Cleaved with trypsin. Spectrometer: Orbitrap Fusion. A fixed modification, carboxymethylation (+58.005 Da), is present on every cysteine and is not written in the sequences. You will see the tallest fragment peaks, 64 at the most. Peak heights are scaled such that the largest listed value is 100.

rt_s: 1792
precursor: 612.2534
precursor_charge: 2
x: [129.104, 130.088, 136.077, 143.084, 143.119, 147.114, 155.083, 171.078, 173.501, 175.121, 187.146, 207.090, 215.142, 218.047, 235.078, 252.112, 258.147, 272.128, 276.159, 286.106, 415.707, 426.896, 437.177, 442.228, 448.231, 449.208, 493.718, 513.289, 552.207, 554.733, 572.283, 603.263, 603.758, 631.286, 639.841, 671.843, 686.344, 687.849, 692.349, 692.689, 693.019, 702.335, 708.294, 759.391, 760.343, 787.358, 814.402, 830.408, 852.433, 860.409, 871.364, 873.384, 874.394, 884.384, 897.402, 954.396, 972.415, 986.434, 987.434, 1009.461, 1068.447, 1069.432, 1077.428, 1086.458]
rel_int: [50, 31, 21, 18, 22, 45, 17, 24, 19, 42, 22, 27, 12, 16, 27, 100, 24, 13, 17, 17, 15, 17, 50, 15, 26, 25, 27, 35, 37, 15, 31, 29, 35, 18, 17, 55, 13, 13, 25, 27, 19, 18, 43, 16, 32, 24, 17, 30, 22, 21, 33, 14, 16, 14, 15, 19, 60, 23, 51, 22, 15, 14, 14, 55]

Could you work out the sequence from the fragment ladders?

Precursor: m/z 612.2534; charge: 2+; neutral mass: 1222.492 Da.

With water plus a proton (19.018) as the starting point, the y ladder from the C-terminus reads:
y1 147.114: +128.096 = K
y2 276.159: +129.045 = E
y3 437.177: +161.018 = C(+58.01)
y4 552.207: +115.030 = D
y? 708.294: +156.087 = perhaps R, or G + V (order unknown)
y? 871.364: +163.070 = Y
y? 972.415: +101.051 = T
y? 1086.458: +114.043 = N
Gap between the last y ion and the whole peptide (MH+): 137.04 = H

We read the b series from the N-terminus, starting from a proton (1.007):
b2 252.112: +251.105 = perhaps H + N (order unknown)
b? 787.358: +535.246 = residues not identified by this step
b? 1077.428: +290.070 = perhaps C(+58.01) + E (order unknown)
Remaining mass between the last b ion and MH+ - H2O: 128.06 = K

So far the sequence reads HNTY<gap 156.087>DCEK, with masses in place of the unread parts.

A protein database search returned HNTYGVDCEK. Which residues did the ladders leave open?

The gap of 156.087 is GV, calculated 156.090.
The whole peptide comes to 1222.492 Da, against 1222.492 measured.

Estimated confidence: 0.99
Matched peaks: 129.104 [y1-H2O], 130.088 [y1-NH3], 136.077 [imm(Y)], 147.114 [y1], 252.112 [b2], 258.147 [y2-H2O], 272.128 [int GVD], 276.159 [y2], 437.177 [y3], 552.207 [y4], 603.263 [precursor-H2O++], 603.758 [precursor-NH3++], 708.294 [y6], 787.358 [b7], 871.364 [y7], 954.396 [y8-H2O], 972.415 [y8], 1068.447 [y9-H2O], 1069.432 [y9-NH3], 1077.428 [b9], 1086.458 [y9]